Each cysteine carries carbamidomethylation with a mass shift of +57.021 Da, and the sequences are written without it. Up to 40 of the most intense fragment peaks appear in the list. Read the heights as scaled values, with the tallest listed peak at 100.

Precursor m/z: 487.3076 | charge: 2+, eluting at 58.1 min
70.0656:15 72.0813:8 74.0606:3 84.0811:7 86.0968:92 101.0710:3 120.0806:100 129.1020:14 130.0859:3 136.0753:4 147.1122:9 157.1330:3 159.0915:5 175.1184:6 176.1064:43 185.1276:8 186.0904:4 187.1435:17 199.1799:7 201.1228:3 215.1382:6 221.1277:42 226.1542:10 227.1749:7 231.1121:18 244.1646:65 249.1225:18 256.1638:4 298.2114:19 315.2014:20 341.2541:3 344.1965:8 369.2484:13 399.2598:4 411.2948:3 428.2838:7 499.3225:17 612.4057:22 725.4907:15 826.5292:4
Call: FTILALAPK (secure)
Modified residues: none
Molecular formula: C48H80N10O11
Bond coverage: 8 of 8
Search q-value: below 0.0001
Source protein: Ubiquitin carboxyl-terminal hydrolase (PTTT1_LOCUS53610, A0A8J9SHM5)
Position in protein: 222-230
Fragment ions:
- imm. P, 70.0656
- imm. T, 74.0606
- imm. K-NH3, 84.0811
- imm. L/I, 86.0968
- imm. F, 120.0806
- y1-H2O, 129.1020
- y1-NH3, 130.0859
- y1, 147.1122
- int LA-CO, 157.1330
- int LA, 185.1276
- int TI-CO, 187.1435
- int IL-CO, 199.1799
- int TI, 215.1382
- a2, 221.1277
- y2-H2O, 226.1542
- int IL, 227.1749
- b2-H2O, 231.1121
- y2, 244.1646
- b2, 249.1225
- int ALA, 256.1638
- int ILA, 298.2114
- y3, 315.2014
- b3-H2O, 344.1965
- int LALA, 369.2484
- int TILA, 399.2598
- int ILAL, 411.2948
- y4, 428.2838
- y5, 499.3225
- y6, 612.4057
- y7, 725.4907
- y8, 826.5292

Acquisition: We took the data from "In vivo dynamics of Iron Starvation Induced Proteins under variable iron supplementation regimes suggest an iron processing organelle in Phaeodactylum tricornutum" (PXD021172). Biological source: Phaeodactylum tricornutum. Conditions of this sample: material: cells. The proteins had been digested by trypsin. For these measurements the instrument was Q Exactive Plus.